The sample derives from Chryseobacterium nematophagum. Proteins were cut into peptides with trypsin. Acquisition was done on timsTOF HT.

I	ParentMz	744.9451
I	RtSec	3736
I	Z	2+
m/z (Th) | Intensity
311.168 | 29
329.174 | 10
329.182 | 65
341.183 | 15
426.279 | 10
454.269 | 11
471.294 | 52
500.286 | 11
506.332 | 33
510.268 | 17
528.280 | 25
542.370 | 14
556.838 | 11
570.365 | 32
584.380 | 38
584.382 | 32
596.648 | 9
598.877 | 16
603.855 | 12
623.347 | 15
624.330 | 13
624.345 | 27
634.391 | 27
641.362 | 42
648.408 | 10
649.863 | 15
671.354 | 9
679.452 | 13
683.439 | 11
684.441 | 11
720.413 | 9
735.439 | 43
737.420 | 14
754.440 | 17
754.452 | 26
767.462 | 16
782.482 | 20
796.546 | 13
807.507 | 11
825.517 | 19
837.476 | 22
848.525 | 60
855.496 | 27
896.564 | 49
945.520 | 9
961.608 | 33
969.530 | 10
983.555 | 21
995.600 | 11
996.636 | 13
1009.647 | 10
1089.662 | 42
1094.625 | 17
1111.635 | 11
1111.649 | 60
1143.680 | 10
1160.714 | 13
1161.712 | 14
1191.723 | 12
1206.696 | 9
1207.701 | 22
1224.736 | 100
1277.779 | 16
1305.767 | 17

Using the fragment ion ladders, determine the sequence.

Since the precursor at m/z 744.9451 has charge 2+, its neutral mass is 1487.876 Da.

For the y series, read from the C-terminus and start from water plus a proton (19.018):
y(n) 506.332: +487.314 = an unresolved gap
y(n) 634.391: +128.059 = Q
y(n) 735.439: +101.048 = T
y(n) 848.525: +113.086 = L/I
y(n) 961.608: +113.083 = L/I
y(n) 1089.662: +128.054 = Q
y(n) 1160.714: +71.052 = A
Step from the last y ion to MH+: 328.17 = an unresolved gap

b series (read from the N-terminus; start 1.007, a proton):
b(n) 329.182: +328.175 = an unresolved gap
b(n) 528.280: +199.098 = a gap consistent with A + Q
b(n) 641.362: +113.082 = L/I
b(n) 754.440: +113.078 = L/I
b(n) 855.496: +101.056 = T
b(n) 983.555: +128.059 = Q
b(n) 1111.649: +128.094 = K
b(n) 1224.736: +113.087 = L/I
MH+ - H2O - last b ion: 246.14 = a gap consistent with F + V

Together the steps give [328.175]AQLLTQKL[246.14], with each open stretch written as its mass. L stands for leucine or isoleucine, which have the same mass.

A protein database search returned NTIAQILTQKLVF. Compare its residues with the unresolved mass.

328.175 Da is NTI, whose residues add up to 328.175.
246.14 Da is VF, whose residues add up to 246.137.
Whole peptide: calculated 1487.871 Da, measured 1487.876.

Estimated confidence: firm, 99%
Explained peaks:
* 311.168 = b3-H2O
* 329.182 = b3
* 471.294 = internal LTQK
* 500.286 = a5
* 506.332 = y4
* 510.268 = b5-H2O
* 528.280 = b5
* 603.855 = b11-H2O²⁺
* 623.347 = b6-H2O
* 624.330 = b6-NH3
* 634.391 = y5
* 641.362 = b6
* 735.439 = y6
* 737.420 = b7-NH3
* 754.440 = b7
* 837.476 = b8-H2O
* 848.525 = y7
* 855.496 = b8
* 961.608 = y8
* 983.555 = b9
* 1089.662 = y9
* 1094.625 = b10-NH3
* 1111.649 = b10
* 1143.680 = y10-NH3
* 1160.714 = y10
* 1161.712 = y10 M+1
* 1207.701 = b11-NH3
* 1224.736 = b11